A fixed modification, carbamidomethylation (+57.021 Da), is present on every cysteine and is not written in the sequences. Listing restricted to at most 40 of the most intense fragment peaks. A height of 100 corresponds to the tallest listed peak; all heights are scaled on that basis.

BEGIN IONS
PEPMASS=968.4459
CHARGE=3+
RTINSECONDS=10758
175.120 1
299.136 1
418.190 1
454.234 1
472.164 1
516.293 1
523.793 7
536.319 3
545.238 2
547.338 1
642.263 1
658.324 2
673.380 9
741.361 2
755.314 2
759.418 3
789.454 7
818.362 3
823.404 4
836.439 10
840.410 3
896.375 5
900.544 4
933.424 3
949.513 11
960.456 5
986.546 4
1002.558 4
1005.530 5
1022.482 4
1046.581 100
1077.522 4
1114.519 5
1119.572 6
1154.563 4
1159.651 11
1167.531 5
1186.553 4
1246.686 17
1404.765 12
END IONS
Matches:
1. STQTDGSGQCTDSSSSASLPLYHFITR: 0.90
Molecular formula: C120H187N35O47S
Theoretical neutral mass: 2902.3039 Da
Mass error: +4.1 ppm
Explained intensity: 66%
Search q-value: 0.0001
Annotated peaks:
175.120	y(1)
299.136	b(3)-18
418.190	b(4)
523.793	y(8)^2+
536.319	y(4)
673.380	y(5)
836.439	y(6)
949.513	y(7)
1046.581	y(8)
1159.651	y(9)
1246.686	y(10)
1404.765	y(12)

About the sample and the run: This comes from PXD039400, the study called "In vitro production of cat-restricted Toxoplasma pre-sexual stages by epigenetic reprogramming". Species in the dataset: Homo sapiens and Toxoplasma gondii RH. Recorded for this sample: strain: RH AP2XII-1 mAID / AP2XI-2 mAID; material: infected human foreskin fibroblast cells; genotype: AP2XII-1 and AP2XI-2 conditional double knockdown (auxin-inducible degron); treatment: indole-3-acetic acid (AP2 depletion); time: 48 h; medium: DMEM with 10% fetal bovine serum. Digestion enzyme: trypsin. For these measurements the instrument was Q Exactive HF.